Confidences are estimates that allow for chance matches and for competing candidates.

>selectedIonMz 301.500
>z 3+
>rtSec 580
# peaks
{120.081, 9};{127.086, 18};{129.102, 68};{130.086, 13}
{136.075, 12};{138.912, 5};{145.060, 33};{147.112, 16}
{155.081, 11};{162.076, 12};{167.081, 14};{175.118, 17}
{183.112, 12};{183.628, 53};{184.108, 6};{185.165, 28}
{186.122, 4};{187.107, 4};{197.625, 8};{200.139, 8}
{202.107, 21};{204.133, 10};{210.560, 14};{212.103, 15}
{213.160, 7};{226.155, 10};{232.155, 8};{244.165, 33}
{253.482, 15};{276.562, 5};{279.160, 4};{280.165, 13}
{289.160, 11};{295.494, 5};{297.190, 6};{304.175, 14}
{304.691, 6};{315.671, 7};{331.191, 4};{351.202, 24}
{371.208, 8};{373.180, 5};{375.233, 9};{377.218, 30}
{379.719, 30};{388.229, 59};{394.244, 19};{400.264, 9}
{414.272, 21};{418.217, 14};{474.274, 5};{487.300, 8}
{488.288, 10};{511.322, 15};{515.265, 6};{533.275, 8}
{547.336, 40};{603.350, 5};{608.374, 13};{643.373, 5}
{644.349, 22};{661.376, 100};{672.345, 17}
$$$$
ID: GSPNFRPK
Confidence: very high, 99%
Also possible: -
PTMs: none; Share of listed intensity explained: 41%; Precursor neutral mass: 901.478 Da; Order not shown by the fragments: G1-S2
Peak annotations: 120.081 imm F, 129.102 y1-H2O, 130.086 y1-NH3, 145.060 b2, 147.112 y1, 226.155 y2-H2O, 244.165 y2, 253.482 y6+++, 295.494 prec-H2O+++, 331.191 y5++, 371.208 y6-NH3++, 379.719 y6++, 400.264 y3, 418.217 NFR internal, 547.336 y4, 644.349 y5-NH3, 661.376 y5
Probably co-isolated: AKPPPIGPK [z=3] - 200.139 b2, 297.190 b3, 394.244 b4, 414.272 y4, 511.322 y5, 608.374 y6

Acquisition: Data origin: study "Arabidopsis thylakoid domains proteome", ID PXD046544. The sample derives from Arabidopsis thaliana. Sample details: strain: Col-0; genotype: wild type; material: thylakoid stroma lamellae fraction. Protease: trypsin. Instrument: Q Exactive; fragmentation: HCD.